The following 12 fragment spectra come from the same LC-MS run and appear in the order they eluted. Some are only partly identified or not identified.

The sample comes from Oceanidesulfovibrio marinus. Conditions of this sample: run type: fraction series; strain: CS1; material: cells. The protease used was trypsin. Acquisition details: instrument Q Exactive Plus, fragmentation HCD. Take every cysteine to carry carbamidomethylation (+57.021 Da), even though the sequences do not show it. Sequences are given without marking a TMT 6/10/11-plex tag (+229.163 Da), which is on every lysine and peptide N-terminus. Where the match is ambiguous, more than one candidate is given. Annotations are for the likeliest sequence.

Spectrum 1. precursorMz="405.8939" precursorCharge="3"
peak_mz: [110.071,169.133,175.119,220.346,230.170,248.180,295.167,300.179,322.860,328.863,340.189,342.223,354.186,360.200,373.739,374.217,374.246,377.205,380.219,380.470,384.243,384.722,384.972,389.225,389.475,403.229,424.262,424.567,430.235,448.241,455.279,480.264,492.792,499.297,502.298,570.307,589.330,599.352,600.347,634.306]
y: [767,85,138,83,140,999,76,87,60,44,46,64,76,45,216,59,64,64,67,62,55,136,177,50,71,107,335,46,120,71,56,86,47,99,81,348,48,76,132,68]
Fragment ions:
175.119: y1
403.229: y3
502.298: y4
599.352: y5
300.179: y5^2
480.264: b2
589.330: a3
110.071: imm(H)
230.170: cleaved tag
Possible identities:
1. YSHPVVER	70%

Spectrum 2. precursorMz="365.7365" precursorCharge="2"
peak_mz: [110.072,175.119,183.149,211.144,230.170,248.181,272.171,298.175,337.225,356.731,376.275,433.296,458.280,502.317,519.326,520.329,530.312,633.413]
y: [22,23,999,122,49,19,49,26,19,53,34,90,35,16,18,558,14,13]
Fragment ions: no assignments
Possible identities: none found

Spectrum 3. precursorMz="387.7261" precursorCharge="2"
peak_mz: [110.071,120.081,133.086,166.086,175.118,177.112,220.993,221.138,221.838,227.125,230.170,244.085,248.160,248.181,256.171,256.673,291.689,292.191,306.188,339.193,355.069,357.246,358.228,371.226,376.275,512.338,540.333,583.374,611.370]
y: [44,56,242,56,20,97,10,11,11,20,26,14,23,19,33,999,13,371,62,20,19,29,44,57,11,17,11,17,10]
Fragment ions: no assignments
Possible identities: no confident match

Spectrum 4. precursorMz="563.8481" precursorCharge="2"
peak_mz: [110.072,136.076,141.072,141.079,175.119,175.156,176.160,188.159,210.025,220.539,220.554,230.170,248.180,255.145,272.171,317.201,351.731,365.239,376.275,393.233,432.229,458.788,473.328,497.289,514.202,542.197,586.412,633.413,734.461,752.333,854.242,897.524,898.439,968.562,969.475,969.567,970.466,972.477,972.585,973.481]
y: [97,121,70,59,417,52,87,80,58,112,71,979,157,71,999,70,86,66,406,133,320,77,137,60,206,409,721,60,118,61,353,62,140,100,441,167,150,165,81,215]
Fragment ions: no assignments
Possible identities: unassigned

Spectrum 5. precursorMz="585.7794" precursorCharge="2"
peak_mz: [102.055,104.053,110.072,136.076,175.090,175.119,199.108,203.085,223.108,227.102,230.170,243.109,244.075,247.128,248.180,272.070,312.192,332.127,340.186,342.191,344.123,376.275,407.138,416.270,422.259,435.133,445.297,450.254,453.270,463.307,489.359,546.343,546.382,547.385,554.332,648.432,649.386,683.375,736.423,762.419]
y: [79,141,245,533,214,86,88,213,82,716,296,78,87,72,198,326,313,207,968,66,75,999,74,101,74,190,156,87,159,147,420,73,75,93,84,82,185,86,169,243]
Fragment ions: no assignments
Possible identities: unknown

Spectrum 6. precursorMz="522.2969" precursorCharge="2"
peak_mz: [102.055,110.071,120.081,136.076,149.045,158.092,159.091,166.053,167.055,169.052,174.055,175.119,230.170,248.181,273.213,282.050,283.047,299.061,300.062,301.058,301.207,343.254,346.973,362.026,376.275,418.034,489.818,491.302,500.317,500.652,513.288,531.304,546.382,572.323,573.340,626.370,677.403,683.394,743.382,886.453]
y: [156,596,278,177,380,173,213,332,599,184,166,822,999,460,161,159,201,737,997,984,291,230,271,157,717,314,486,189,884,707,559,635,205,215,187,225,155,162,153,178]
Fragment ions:
175.119: y1
531.304: y4
743.382: y6
301.207: b1
513.288: b3
626.370: b4
683.394: b5
158.092: y1-17
273.213: a1
159.091: imm(W)
230.170: cleaved tag
Possible identities:
1. APDLGWR	75%

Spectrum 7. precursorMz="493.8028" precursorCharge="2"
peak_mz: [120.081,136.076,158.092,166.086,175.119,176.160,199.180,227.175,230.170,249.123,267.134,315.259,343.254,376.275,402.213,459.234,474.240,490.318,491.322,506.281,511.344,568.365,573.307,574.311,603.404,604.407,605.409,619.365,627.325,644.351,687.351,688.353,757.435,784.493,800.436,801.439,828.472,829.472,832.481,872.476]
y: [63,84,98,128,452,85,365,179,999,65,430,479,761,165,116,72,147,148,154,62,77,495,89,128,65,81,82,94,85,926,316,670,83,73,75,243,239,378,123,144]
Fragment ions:
175.119: y1
644.351: y6
343.254: b1
511.344: b3
568.365: b4
158.092: y1-17
402.213: y3-17
459.234: y4-17
627.325: y6-17
315.259: a1
120.081: imm(F)
230.170: cleaved tag
Possible identities:
1. LPAGPFR	65%

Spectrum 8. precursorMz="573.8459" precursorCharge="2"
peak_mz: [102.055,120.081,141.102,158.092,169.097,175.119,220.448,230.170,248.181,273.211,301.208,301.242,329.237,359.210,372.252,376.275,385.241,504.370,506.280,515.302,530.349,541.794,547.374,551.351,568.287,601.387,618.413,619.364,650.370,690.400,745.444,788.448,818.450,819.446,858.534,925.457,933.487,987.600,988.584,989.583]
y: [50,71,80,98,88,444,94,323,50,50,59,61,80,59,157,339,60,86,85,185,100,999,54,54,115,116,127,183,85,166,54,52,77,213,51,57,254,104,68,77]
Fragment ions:
175.119: y1
818.450: y8
329.237: b1
788.448: b6
158.092: y1-17
301.242: a1
120.081: imm(F)
230.170: cleaved tag
Possible identities:
1. VFSPGALAR	65%

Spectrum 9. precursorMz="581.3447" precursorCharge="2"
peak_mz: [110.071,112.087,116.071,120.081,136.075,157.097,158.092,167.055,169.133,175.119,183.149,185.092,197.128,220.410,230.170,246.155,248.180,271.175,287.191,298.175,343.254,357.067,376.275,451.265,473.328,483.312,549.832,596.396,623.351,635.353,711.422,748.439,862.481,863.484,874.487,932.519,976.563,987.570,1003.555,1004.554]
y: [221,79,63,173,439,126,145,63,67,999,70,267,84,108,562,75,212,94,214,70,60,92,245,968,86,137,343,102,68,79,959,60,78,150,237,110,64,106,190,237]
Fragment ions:
175.119: y1
451.265: y3
287.191: b1
483.312: b3
596.396: b4
711.422: b5
874.487: b6
987.570: b7
158.092: y1-17
271.175: y2-17
169.133: internal PV-28
197.128: internal PV
112.087: imm(R-17)
136.075: imm(Y)
230.170: cleaved tag
Possible identities:
1. GPVLDYLR	85%
Calculated monoisotopic mass: 1160.6756 Da
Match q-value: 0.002
Order not fixed by the main ion series: P2-V3

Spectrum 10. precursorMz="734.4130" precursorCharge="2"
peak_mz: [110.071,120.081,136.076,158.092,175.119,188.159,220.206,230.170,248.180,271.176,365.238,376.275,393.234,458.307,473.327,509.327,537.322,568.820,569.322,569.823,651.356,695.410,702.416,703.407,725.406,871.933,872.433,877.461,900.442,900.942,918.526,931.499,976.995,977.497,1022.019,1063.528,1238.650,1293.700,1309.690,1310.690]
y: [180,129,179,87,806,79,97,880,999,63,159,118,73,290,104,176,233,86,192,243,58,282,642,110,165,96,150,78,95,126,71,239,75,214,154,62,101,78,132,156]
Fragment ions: no assignments
Possible identities: no confident match

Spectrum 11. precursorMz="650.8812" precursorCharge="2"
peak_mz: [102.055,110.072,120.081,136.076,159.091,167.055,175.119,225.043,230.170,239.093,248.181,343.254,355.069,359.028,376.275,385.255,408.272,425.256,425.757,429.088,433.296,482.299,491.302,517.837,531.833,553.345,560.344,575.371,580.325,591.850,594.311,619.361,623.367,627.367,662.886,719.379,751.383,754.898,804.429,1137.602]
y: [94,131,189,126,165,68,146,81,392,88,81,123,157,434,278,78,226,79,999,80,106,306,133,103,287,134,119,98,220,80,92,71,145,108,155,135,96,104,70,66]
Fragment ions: no assignments
Possible identities: unknown

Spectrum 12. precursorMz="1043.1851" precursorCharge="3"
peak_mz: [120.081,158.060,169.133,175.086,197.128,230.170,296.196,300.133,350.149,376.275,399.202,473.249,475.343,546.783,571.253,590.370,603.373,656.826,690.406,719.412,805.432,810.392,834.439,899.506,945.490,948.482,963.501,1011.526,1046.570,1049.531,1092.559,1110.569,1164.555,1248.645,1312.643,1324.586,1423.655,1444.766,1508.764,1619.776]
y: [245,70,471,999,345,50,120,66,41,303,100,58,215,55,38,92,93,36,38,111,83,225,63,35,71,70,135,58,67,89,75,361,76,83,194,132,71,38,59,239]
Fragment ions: no assignments
Possible identities: not identified